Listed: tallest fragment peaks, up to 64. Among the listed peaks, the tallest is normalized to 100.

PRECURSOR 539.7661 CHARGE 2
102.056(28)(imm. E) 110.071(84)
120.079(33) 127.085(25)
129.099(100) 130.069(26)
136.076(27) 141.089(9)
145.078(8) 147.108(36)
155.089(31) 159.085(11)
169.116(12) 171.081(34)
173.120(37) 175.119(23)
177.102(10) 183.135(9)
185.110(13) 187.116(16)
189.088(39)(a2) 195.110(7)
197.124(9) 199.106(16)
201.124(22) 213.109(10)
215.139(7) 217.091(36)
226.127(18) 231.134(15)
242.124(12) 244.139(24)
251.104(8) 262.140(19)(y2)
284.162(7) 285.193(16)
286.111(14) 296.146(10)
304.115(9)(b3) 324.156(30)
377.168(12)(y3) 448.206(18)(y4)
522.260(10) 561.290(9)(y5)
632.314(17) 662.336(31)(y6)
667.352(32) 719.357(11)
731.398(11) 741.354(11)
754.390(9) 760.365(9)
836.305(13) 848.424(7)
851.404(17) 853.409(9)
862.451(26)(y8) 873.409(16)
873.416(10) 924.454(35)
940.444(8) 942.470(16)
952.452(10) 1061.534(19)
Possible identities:
#1 SESITIAN(deam)DK - 0.90
Molecular formula: C44H75N11O20
Mass error: -1.2 ppm
Intensity explained: 15%

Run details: Cleavage enzyme: trypsin.